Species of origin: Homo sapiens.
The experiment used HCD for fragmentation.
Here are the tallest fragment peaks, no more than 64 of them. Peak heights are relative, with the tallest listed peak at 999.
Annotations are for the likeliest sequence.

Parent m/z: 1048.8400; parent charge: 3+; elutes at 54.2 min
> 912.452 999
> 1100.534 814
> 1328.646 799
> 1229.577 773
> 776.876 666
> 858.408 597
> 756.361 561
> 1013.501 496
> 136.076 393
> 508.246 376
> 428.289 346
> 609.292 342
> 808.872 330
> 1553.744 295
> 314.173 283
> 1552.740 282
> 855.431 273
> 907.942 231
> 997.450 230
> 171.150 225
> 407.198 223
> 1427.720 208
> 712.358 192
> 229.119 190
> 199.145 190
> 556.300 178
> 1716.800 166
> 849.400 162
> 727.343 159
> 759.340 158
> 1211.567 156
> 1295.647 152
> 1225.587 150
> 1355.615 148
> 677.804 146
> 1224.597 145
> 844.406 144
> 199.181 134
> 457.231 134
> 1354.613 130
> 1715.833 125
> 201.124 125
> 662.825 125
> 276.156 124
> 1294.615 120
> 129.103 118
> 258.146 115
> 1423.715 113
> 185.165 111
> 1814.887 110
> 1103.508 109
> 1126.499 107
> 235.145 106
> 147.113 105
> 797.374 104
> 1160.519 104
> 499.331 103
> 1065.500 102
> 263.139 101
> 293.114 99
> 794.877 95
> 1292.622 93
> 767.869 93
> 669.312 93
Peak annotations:
129.103	y1-H2O
136.076	imm. Y
147.113	y1
171.150	internal VV-CO
199.145	internal VV
201.124	internal VE-CO
229.119	internal VE
235.145	internal YV-CO
258.146	y2-H2O
263.139	internal YV
276.156	y2
293.114	internal EY
407.198	y3
508.246	y4
556.300	b9^2
609.292	y5
756.361	y6
855.431	y7
912.452	y8
1013.501	y9
1100.534	y10
1211.567	y11-H2O
1229.577	y11
1328.646	y12
1427.720	y13
Ranking:
1. [Carbamyl]-RDPSKIKWGDAGAEYVVESTGVFTTMEK | 90%
Chemical formula: C138H214N36O46S; Calculated monoisotopic mass: 3143.5234 Da; Mass error: -8.0 ppm; Bond coverage: 14 of 27; Protein's organism: Homo sapiens; Precursor neutral mass: 3143.498 Da; Residues the ladder does not order: R1-G9, D10-Y15